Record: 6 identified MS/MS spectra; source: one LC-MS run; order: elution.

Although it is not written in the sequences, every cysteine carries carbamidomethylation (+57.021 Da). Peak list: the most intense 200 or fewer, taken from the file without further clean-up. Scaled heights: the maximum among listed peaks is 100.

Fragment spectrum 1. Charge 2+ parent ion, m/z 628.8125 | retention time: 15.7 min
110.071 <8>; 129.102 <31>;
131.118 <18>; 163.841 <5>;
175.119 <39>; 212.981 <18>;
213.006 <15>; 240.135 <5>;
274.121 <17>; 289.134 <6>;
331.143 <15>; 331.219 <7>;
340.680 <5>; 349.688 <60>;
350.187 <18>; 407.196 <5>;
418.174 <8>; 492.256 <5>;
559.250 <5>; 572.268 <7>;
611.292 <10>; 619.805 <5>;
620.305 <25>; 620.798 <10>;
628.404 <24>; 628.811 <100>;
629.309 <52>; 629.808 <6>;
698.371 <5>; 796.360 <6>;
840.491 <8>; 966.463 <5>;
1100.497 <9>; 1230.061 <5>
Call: LCGIDHTERR (prob. 0.99)
Annotated peaks: 110.07 = immonium H, 175.12 = y(1), 274.12 = b(2), 331.14 = b(3), 331.22 = y(2), 340.68 = y(5)-H2O²⁺, 349.69 = y(5)²⁺, 350.19 = y(5)²⁺ 13C, 407.20 = y(6)²⁺, 492.26 = y(8)²⁺, 559.25 = b(5), 572.27 = y(9)²⁺, 619.81 = precursor-H2O²⁺, 620.31 = precursor-NH3²⁺, 628.81 = precursor²⁺, 629.31 = precursor²⁺ 13C, 629.81 = precursor²⁺ 13C2, 698.37 = y(5), 796.36 = y(6)-NH3, 966.46 = y(8)-NH3

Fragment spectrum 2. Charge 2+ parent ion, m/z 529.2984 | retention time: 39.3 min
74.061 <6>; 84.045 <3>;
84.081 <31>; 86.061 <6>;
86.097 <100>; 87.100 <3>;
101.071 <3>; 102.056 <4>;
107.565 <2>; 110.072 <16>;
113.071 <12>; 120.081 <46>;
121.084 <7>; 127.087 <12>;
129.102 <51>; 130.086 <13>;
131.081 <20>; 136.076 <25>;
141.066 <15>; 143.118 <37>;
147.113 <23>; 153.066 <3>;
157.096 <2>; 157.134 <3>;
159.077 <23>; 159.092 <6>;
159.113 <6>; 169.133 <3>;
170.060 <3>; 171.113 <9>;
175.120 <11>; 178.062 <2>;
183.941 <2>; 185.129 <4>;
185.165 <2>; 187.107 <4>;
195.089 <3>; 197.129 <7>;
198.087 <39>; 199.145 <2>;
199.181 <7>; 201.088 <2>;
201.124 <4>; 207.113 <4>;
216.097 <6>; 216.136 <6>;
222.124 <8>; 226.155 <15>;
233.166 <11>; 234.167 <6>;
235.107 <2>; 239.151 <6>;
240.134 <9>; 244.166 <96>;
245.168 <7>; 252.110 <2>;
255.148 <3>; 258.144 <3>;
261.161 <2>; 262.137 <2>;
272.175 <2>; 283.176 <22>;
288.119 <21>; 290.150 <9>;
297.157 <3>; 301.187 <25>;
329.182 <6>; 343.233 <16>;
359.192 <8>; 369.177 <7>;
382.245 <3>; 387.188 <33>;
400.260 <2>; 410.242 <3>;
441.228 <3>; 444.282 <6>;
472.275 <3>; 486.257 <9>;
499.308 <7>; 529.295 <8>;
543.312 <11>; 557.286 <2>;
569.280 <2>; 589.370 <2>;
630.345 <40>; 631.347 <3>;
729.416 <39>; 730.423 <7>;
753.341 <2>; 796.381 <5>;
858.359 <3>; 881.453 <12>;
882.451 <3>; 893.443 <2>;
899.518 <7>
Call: GTGIVSAEVPK (prob. 0.99)
Annotated peaks: 74.06 = immonium T, 84.05 = immonium E-H2O, 84.08 = immonium K-NH3, 86.10 = immonium L/I, 87.10 = immonium L/I 13C, 102.06 = immonium E, 129.10 = y(1)-H2O, 130.09 = y(1)-NH3, 131.08 = a(2), 141.07 = b(2)-H2O, 143.12 = int(GI-CO), 147.11 = y(1), 159.08 = b(2), 159.11 = int(VS-CO), 169.13 = int(VP-CO), 171.11 = int(GI), 187.11 = int(VS), 197.13 = int(VP), 198.09 = b(3)-H2O, 201.09 = int(AE), 216.10 = b(3), 226.16 = y(2)-H2O, 240.13 = int(VSA-H2O), 244.17 = y(2), 245.17 = y(2) 13C, 258.14 = int(VSA), 288.12 = int(SAE), 301.19 = a(4), 329.18 = b(4), 343.23 = y(3), 387.19 = int(VSAE), 410.24 = b(5)-H2O, 472.28 = y(4), 529.30 = precursor²⁺, 543.31 = y(5), 630.35 = y(6), 631.35 = y(6) 13C, 729.42 = y(7), 730.42 = y(7) 13C, 899.52 = y(9)

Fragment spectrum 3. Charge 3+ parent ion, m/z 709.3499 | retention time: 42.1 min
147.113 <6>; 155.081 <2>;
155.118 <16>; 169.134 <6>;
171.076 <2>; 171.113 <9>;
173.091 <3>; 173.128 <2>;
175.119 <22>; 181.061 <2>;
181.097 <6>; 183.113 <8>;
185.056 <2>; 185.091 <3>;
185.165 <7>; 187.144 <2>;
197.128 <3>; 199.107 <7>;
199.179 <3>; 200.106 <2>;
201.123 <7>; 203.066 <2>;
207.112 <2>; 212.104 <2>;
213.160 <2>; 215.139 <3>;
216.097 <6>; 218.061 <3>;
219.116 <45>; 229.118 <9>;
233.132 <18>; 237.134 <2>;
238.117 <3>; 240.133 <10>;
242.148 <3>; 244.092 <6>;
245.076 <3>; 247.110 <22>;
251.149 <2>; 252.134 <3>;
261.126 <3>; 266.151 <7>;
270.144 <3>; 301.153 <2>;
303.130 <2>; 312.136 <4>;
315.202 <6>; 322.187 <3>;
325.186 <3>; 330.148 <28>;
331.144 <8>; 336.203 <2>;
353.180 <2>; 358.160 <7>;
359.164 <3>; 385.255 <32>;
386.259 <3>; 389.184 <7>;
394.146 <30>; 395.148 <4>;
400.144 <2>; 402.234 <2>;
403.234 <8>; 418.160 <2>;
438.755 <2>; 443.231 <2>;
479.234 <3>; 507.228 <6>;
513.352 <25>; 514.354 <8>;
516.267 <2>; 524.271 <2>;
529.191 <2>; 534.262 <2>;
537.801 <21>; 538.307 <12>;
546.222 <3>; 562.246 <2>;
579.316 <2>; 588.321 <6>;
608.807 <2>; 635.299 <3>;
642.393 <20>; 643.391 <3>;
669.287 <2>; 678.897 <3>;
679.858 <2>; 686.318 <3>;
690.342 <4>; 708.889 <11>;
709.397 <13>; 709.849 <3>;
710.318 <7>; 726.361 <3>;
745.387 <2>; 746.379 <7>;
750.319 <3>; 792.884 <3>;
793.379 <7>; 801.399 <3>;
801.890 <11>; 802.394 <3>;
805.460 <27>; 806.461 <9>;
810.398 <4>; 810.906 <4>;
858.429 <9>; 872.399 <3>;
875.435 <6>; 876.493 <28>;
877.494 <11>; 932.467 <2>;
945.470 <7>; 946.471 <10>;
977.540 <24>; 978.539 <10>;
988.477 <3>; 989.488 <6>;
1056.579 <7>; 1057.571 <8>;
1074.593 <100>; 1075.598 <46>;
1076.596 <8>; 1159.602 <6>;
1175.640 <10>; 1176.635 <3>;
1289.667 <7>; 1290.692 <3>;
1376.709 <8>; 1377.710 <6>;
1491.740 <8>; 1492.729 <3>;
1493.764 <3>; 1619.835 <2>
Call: M[Oxidation]VM[Oxidation]IQDSNTPTAYEKPLR (prob. 0.99)
Annotated peaks: 155.08 = int(TA-H2O), 171.11 = int(TP-CO), 173.09 = int(TA), 175.12 = y(1), 181.10 = int(TP-H2O), 183.11 = b(2)-CH4SO, 185.06 = int(DS-H2O), 199.11 = int(TP), 203.07 = int(DS), 216.10 = int(NT), 219.12 = a(2), 233.13 = int(M[Oxidation]I-CO), 242.15 = int(IQ), 244.09 = int(QD), 247.11 = b(2), 252.13 = int(PTA-H2O), 261.13 = int(M[Oxidation]I), 270.14 = int(PTA), 303.13 = int(SNT), 330.15 = b(3)-CH4SO, 385.26 = y(3), 386.26 = y(3) 13C, 389.18 = int(M[Oxidation]IQ), 394.15 = b(3), 395.15 = b(3) 13C, 403.23 = y(6)²⁺, 438.76 = y(7)²⁺, 443.23 = b(4)-CH4SO, 479.23 = a(4), 507.23 = b(4), 513.35 = y(4), 514.35 = y(4) 13C, 537.80 = y(9)²⁺, 538.31 = y(9)²⁺ 13C, 562.25 = int(PTAYE), 579.32 = y(10)-H2O²⁺, 588.32 = y(10)²⁺, 635.30 = b(5), 642.39 = y(5), 643.39 = y(5) 13C, 679.86 = y(12)-H2O²⁺, 686.32 = b(6)-CH4SO, 690.34 = int(PTAYEK), 746.38 = y(13)²⁺, 750.32 = b(6), 801.40 = y(14)-H2O²⁺, 801.89 = y(14)-NH3²⁺, 802.39 = y(14)-NH3²⁺ 13C, 805.46 = y(6), 806.46 = y(6) 13C, 810.40 = y(14)²⁺, 810.91 = y(14)²⁺ 13C, 858.43 = y(15)-NH3²⁺, 876.49 = y(7), 877.49 = y(7) 13C, 977.54 = y(8), 978.54 = y(8) 13C, 1056.58 = y(9)-H2O, 1057.57 = y(9)-NH3, 1074.59 = y(9), 1075.60 = y(9) 13C, 1076.60 = y(9) 13C2, 1175.64 = y(10), 1176.64 = y(10) 13C, 1289.67 = y(11), 1376.71 = y(12), 1377.71 = y(12) 13C, 1491.74 = y(13)

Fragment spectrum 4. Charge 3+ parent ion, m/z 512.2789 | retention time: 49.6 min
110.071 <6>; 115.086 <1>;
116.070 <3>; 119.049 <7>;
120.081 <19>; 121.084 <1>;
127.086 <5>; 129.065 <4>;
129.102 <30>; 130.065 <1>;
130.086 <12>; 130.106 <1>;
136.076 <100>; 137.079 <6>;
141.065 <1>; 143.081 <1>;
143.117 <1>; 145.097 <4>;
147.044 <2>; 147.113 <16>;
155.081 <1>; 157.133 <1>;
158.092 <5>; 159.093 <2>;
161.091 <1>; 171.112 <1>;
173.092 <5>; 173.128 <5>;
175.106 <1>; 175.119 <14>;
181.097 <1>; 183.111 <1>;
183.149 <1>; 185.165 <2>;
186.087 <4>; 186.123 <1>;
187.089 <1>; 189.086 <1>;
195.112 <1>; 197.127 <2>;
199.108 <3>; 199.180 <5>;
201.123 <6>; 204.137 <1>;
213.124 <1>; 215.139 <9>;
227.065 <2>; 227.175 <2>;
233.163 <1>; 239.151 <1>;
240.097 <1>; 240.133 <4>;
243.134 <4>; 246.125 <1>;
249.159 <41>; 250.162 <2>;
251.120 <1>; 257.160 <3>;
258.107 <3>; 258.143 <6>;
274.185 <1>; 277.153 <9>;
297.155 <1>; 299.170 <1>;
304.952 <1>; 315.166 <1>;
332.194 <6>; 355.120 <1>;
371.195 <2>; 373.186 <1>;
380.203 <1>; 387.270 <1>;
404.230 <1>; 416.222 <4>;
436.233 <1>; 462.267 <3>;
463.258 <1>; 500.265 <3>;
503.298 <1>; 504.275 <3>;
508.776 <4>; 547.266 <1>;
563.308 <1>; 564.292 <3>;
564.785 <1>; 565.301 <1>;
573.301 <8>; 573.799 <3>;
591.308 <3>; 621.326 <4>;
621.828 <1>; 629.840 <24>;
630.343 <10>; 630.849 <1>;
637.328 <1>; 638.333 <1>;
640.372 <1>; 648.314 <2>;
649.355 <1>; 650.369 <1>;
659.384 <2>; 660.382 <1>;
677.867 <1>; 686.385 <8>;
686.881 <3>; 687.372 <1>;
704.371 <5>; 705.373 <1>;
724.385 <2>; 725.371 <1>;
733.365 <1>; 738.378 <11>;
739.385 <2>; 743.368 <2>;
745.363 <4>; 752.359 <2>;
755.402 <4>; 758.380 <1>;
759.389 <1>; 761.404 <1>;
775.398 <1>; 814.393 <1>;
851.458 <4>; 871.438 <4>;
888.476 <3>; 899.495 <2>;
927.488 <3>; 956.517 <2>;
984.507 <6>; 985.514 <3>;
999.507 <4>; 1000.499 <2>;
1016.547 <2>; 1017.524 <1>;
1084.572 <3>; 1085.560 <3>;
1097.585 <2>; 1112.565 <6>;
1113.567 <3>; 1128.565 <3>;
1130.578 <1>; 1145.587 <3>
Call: YLLEQIRDTAGQK (prob. 0.99)
Annotated peaks: 129.07 = int(AG), 129.10 = y(1)-H2O, 130.09 = y(1)-NH3, 130.11 = y(1)-H2O 13C, 136.08 = immonium Y, 137.08 = immonium Y 13C, 145.10 = int(TA-CO), 147.11 = y(1), 155.08 = int(TA-H2O), 158.09 = int(GQ-CO), 173.09 = int(TA), 186.09 = int(GQ), 187.09 = int(GQ) 13C, 199.18 = int(LL-CO), 215.14 = int(LE-CO), 227.18 = int(LL), 240.10 = int(EQ-H2O), 243.13 = int(LE), 249.16 = a(2), 250.16 = a(2) 13C, 257.16 = y(2)-H2O, 258.11 = int(EQ), 258.14 = y(2)-NH3, 277.15 = b(2), 315.17 = y(3)-NH3, 332.19 = y(3), 436.23 = y(8)-NH3²⁺, 500.27 = y(9)-NH3²⁺, 504.28 = y(5), 508.78 = y(9)²⁺, 564.29 = y(10)-H2O²⁺, 564.79 = y(10)-NH3²⁺, 573.30 = y(10)²⁺, 573.80 = y(10)²⁺ 13C, 621.33 = y(11)-NH3²⁺, 621.83 = y(11)-NH3²⁺ 13C, 629.84 = y(11)²⁺, 630.34 = y(11)²⁺ 13C, 630.85 = y(11)²⁺ 13C2, 677.87 = y(12)-NH3²⁺, 686.39 = y(12)²⁺, 686.88 = y(12)²⁺ 13C, 758.38 = y(7)-NH3, 759.39 = y(7)-NH3 13C, 775.40 = y(7), 888.48 = y(8), 899.50 = b(7)-NH3, 999.51 = y(9)-NH3, 1016.55 = y(9), 1128.57 = y(10)-NH3, 1145.59 = y(10)

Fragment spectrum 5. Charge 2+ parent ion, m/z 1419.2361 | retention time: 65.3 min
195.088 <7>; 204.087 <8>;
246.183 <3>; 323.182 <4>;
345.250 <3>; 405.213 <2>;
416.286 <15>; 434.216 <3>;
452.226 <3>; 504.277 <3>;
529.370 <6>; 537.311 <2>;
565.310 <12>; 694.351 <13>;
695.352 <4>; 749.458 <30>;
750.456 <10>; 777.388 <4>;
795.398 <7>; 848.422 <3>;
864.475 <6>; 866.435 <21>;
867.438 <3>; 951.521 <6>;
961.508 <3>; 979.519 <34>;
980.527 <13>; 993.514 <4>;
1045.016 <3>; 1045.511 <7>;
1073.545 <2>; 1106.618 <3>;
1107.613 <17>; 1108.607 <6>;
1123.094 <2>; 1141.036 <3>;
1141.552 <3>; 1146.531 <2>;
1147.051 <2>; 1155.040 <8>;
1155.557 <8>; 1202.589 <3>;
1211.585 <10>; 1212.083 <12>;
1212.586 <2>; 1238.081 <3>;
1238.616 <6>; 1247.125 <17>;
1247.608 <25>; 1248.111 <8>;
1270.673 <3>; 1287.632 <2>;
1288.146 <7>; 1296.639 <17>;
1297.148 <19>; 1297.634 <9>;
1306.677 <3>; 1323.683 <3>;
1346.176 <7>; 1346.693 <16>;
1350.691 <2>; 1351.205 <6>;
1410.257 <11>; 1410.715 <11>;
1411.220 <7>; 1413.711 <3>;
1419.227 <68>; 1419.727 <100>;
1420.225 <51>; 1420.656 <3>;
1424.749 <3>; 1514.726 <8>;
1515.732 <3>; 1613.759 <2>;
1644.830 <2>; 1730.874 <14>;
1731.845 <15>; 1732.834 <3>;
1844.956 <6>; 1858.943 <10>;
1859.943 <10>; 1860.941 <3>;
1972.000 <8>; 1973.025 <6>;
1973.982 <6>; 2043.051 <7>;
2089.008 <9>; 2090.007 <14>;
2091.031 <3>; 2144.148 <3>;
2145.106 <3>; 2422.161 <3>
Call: HGKEIETAIKSETSGYLEDGYLAVVK (prob. 0.99)
Annotated peaks: 195.09 = b(2), 246.18 = y(2), 323.18 = b(3), 345.25 = y(3), 405.21 = int(GYLA), 416.29 = y(4), 434.22 = b(4)-H2O, 452.23 = b(4), 529.37 = y(5), 537.31 = a(5), 565.31 = b(5), 694.35 = b(6), 695.35 = b(6) 13C, 749.46 = y(7), 750.46 = y(7) 13C, 777.39 = b(7)-H2O, 795.40 = b(7), 848.42 = b(8)-H2O, 864.48 = y(8), 866.44 = b(8), 867.44 = b(8) 13C, 951.52 = a(9), 961.51 = b(9)-H2O, 979.52 = b(9), 980.53 = b(9) 13C, 993.51 = y(9), 1045.02 = b(19)²⁺, 1045.51 = b(19)²⁺ 13C, 1106.62 = y(10), 1107.61 = b(10), 1108.61 = b(10) 13C, 1146.53 = b(21)-NH3²⁺, 1155.04 = b(21)²⁺, 1202.59 = b(22)-H2O²⁺, 1211.59 = b(22)²⁺, 1212.08 = b(22)²⁺ 13C, 1212.59 = b(22)²⁺ 13C2, 1238.08 = b(23)-H2O²⁺, 1238.62 = b(23)-NH3²⁺, 1247.13 = b(23)²⁺, 1287.63 = b(24)-H2O²⁺, 1288.15 = b(24)-NH3²⁺, 1296.64 = b(24)²⁺, 1297.15 = b(24)²⁺ 13C, 1306.68 = b(12)-NH3, 1323.68 = b(12), 1346.18 = b(25)²⁺, 1350.69 = y(25)²⁺, 1410.72 = precursor-NH3²⁺, 1411.22 = precursor-NH3²⁺ 13C, 1413.71 = y(13), 1419.23 = precursor²⁺, 1419.73 = precursor²⁺ 13C, 1420.23 = precursor²⁺ 13C2, 1424.75 = b(13), 1730.87 = y(16), 1731.85 = b(16), 1844.96 = b(17), 1858.94 = y(17), 1859.94 = y(17) 13C, 1860.94 = y(17) 13C2, 1972.00 = y(18), 1973.98 = b(18), 2043.05 = y(19), 2089.01 = b(19), 2090.01 = b(19) 13C, 2144.15 = y(20), 2422.16 = b(22)

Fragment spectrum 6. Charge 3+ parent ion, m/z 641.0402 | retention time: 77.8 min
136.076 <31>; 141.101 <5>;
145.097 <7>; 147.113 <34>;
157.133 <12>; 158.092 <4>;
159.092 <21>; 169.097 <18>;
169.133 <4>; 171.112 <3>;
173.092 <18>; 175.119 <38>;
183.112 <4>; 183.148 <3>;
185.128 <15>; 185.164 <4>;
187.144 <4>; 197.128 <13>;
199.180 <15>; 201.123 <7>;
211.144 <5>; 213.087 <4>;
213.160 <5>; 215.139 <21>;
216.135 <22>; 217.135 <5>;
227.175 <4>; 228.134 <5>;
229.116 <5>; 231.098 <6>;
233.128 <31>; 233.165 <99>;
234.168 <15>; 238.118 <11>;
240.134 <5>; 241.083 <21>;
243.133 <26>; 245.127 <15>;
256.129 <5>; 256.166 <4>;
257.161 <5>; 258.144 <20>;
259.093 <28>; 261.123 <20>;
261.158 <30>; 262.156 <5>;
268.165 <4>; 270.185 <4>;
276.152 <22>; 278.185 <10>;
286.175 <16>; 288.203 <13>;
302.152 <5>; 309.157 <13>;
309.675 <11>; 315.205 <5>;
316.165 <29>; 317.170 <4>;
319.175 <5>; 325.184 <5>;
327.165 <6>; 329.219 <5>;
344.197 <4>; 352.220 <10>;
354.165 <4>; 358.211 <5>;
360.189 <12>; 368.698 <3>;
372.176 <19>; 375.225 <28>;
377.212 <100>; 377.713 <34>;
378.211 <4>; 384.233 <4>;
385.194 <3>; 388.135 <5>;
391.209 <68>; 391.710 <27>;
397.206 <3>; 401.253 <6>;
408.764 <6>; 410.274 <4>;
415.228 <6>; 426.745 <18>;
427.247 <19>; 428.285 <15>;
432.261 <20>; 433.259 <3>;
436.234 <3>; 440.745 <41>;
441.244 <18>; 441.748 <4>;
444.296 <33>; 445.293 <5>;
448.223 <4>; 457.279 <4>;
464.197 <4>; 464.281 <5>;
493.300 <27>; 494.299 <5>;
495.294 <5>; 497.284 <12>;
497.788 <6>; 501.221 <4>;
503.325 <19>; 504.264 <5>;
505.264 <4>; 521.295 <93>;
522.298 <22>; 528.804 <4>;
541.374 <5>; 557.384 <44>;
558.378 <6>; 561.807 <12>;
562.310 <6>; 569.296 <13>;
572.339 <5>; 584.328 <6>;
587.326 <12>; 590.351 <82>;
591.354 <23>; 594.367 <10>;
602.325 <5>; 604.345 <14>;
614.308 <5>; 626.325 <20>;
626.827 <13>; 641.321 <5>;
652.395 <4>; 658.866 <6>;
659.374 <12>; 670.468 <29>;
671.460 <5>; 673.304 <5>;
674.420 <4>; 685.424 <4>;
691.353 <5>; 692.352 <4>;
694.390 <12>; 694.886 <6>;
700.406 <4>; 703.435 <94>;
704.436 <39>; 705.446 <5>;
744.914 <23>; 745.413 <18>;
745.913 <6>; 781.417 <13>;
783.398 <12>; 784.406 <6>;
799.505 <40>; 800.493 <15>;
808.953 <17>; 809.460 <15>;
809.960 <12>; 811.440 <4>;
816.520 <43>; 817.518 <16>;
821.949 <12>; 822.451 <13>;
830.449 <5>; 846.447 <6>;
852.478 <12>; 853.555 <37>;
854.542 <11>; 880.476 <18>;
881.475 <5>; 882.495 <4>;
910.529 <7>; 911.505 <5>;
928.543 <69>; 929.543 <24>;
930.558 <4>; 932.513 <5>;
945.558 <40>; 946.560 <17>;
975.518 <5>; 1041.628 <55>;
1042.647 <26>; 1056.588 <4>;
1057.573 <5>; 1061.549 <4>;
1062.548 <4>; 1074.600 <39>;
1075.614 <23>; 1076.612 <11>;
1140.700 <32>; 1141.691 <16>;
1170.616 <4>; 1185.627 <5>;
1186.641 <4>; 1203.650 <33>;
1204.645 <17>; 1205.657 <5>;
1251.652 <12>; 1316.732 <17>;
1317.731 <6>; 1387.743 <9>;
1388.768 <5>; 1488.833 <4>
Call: IRNHPYVIEEILGLVR (prob. 0.99)
Annotated peaks: 136.08 = immonium Y, 158.09 = y(1)-NH3, 175.12 = y(1), 257.16 = y(2)-NH3, 309.68 = b(5)²⁺, 354.17 = int(IEE-H2O), 372.18 = int(IEE), 384.23 = b(3), 391.21 = b(6)²⁺, 391.71 = b(6)²⁺ 13C, 440.75 = b(7)²⁺, 441.24 = b(7)²⁺ 13C, 441.75 = b(7)²⁺ 13C2, 444.30 = y(4), 493.30 = a(4), 494.30 = a(4) 13C, 497.28 = b(8)²⁺, 497.79 = b(8)²⁺ 13C, 504.26 = b(4)-NH3, 505.26 = int(RNHP), 521.30 = b(4), 522.30 = b(4) 13C, 557.38 = y(5), 561.81 = b(9)²⁺, 562.31 = b(9)²⁺ 13C, 626.33 = b(10)²⁺, 626.83 = b(10)²⁺ 13C, 652.40 = y(11)²⁺, 670.47 = y(6), 781.42 = b(6), 799.51 = y(7), 880.48 = b(7), 881.48 = b(7) 13C, 910.53 = y(8)-H2O, 911.51 = y(8)-NH3, 928.54 = y(8), 929.54 = y(8) 13C, 1041.63 = y(9), 1140.70 = y(10), 1251.65 = b(10)

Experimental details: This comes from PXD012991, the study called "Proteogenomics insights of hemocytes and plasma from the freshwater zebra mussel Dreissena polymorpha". Organism: Dreissena polymorpha. Protease: trypsin. Data acquired on Q Exactive.